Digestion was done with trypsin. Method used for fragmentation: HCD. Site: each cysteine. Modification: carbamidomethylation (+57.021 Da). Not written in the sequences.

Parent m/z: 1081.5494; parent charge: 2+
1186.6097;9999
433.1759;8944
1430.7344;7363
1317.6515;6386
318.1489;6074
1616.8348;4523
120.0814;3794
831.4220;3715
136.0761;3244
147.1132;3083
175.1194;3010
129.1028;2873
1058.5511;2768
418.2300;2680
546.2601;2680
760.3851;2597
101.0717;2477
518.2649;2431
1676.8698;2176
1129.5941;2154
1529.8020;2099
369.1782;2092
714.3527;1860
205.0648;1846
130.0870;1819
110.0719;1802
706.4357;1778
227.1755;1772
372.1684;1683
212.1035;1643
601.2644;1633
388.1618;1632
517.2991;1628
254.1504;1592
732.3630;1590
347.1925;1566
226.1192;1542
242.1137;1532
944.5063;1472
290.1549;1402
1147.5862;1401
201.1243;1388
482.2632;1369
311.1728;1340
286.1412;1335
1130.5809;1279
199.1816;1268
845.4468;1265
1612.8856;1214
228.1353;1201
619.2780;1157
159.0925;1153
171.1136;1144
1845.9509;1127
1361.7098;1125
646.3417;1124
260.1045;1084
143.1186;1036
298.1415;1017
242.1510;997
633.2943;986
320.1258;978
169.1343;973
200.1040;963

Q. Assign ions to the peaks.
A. y1 at 147.1132; y3 at 347.1925; y4 at 418.2300; y5 at 517.2991; y6 at 646.3417; y7 at 760.3851; y8 at 831.4220; y9 at 944.5063; y10 at 1058.5511; y11 at 1129.5941; y12 at 1186.6097; y13 at 1317.6515; y14 at 1430.7344; y15 at 1529.8020; y16 at 1616.8348; b2 at 205.0648; b3 at 318.1489; b4 at 433.1759; b5 at 546.2601; b6 at 633.2943; b7 at 732.3630; b8 at 845.4468; y1-H2O at 129.1028; y1-NH3 at 130.0870; b3-CH4SO at 254.1504; b4-CH4SO at 369.1782; b5-CH4SO at 482.2632; b7-H2O at 714.3527; a3 at 290.1549; a5 at 518.2649; int(GI-CO) at 143.1186; int(GI) at 171.1136; int(IS) at 201.1243; int(NI) at 228.1353; int(VAA) at 242.1510; int(MGA) at 260.1045; int(GID) at 286.1412

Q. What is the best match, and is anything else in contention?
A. M[Oxidation]GIDISVLMGANIANEVAAEK
Chance of being right: 0.99

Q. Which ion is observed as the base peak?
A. The peak at m/z 1186.6097 is the ion y12, which here means the last 12 residues (GANIANEVAAEK), charge 1+.

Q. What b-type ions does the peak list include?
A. b2, b3, b4, b5, b6, b7 and b8.

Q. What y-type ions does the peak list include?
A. y1, y3, y4, y5, y6, y7, y8, y9, y10, y11, y12, y13, y14, y15 and y16.